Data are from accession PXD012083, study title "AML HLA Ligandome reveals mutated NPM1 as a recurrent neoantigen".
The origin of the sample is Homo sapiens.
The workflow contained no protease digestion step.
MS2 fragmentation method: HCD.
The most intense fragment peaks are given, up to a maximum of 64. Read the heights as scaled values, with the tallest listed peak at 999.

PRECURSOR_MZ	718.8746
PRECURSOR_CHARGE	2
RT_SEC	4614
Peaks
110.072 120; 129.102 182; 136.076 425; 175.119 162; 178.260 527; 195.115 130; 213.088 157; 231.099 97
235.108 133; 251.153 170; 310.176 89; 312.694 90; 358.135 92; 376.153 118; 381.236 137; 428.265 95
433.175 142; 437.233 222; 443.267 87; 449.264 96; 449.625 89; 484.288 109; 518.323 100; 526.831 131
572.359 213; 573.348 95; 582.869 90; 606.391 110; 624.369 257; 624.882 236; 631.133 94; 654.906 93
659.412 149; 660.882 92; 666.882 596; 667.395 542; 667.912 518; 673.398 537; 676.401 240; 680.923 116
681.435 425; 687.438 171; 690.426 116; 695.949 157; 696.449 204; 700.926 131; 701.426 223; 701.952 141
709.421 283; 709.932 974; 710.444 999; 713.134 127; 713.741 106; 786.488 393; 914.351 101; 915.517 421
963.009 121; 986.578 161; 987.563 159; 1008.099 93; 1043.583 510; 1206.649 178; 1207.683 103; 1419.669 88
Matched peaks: [(175.12, "y1"), (572.36, "y5"), (673.40, "y6"), (786.49, "y7"), (915.52, "y8"), (986.58, "y9"), (1043.58, "y10"), (1206.65, "y11"), (231.10, "b2"), (484.29, "y4-NH3"), (449.26, "y8-H2O(2+)"), (213.09, "b2-H2O"), (376.15, "b3-H2O"), (433.18, "b4-H2O"), (136.08, "immonium Y")]
Assignment: ETYGAELTANVLR
Match probability: 99%
Modified residues: none; Chemical formula: C62H101N17O22; Protein match: Apoptosis-associated speck-like protein containing a CARD (PYCARD, Q9ULZ3); Position in protein: 62-74; Taxon: Homo sapiens; Measured neutral mass: 1435.735 Da